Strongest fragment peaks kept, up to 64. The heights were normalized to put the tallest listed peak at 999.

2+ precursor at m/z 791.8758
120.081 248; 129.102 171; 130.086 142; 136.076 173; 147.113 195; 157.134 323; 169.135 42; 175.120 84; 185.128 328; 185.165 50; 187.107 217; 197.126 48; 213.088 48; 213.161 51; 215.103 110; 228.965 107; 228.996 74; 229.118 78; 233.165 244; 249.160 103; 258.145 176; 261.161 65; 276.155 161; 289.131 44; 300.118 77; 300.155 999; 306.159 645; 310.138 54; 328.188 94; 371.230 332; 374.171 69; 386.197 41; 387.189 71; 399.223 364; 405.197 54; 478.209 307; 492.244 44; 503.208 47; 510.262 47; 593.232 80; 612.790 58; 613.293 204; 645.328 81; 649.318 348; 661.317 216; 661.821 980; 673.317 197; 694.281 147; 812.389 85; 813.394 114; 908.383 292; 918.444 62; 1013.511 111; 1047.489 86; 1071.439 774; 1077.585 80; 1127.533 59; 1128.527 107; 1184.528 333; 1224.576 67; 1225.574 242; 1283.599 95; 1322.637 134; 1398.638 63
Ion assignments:
175.120: y1 +R
306.159: y2 +M
478.209: y4 +GD
593.232: y5 +N[+0.9840]
694.281: y6 +T
908.383: y8 +DV
1071.439: y9 +Y
1184.528: y10 +I
1283.599: y11 +V
1398.638: y12 +D
185.128: b2 +AL
300.155: b3 +D
399.223: b4 +V
289.131: y2-NH3
157.134: a2
371.230: a4
185.165: int VI-CO
187.107: int DV-CO
213.161: int VI
215.103: int DV
229.118: int LD
328.188: int LDV
136.076: Y immonium
Leading candidate: ALDVIYDVTN[+0.9840]GDMR, secure, 99%
Elemental formula: C67H107N17O25S
Calculated monoisotopic mass: 1581.7345 Da
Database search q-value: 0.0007
Neutral mass: 1581.737 Da
Order not fixed by the main ion series: A1-L2, D7-V8, G11-D12

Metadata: Sample conditions: organism: Metallosphaera javensis; material: whole cells; treatment: none (host monoculture). Proteins were proteolysed with trypsin. Instrument: Orbitrap Exploris 480, HCD.